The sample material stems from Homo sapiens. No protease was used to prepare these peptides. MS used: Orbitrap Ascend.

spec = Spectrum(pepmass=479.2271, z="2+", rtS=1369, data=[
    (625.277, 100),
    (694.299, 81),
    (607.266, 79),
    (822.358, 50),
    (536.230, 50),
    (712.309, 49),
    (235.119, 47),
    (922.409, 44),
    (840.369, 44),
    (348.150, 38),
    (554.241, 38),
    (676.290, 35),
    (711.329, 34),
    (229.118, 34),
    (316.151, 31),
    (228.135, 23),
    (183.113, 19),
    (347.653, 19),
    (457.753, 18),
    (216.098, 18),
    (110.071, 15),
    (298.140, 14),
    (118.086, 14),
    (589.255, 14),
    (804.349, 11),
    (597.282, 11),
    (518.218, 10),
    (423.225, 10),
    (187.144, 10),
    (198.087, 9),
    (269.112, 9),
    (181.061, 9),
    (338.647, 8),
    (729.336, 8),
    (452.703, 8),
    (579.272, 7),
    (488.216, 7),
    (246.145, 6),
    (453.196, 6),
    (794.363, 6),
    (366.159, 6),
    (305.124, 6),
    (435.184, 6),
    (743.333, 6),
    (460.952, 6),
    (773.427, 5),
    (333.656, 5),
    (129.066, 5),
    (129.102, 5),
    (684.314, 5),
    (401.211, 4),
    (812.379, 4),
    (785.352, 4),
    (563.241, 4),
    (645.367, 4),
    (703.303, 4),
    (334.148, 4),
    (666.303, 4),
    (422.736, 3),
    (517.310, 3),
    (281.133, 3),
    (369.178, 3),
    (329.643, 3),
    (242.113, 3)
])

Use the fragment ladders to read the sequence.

Precursor m/z = 479.2271, charge = 2+, neutral mass = 956.440 Da.

b series | from N-terminus | start H+ (1.007):
b2 235.119: +234.112 = perhaps A + Y, or F + S, or H + P (order unknown)
b3 366.159: +131.040 = M
b4 453.196: +87.037 = S
b5 554.241: +101.045 = T
b6 625.277: +71.036 = A
b7 712.309: +87.032 = S
b8 840.369: +128.060 = Q
The last b ion falls 99.07 short of MH+ minus water, which corresponds to V

The steps fix [234.112 Da]MSTASQV, where a mass stands for residues that they leave open.

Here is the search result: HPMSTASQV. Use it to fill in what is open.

HP weighs 234.112, for the gap of 234.112.
Whole peptide: calculated 956.439 Da, measured 956.440.

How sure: high
Fragment ions: 110.071 Imm-H, 118.086 y1, 198.087 internal SQ-H2O, 216.098 internal SQ, 228.135 y2-H2O, 229.118 y2-NH3, 235.119 b2, 246.145 y2, 316.151 y3-NH3, 347.653 b7-H2O 2+, 348.150 b3-H2O, 366.159 b3, 435.184 b4-H2O, 453.196 b4, 488.216 internal PMSTA, 536.230 b5-H2O, 554.241 b5, 597.282 a6, 607.266 b6-H2O, 625.277 b6, 684.314 a7, 694.299 b7-H2O, 712.309 b7, 812.379 a8, 822.358 b8-H2O, 840.369 b8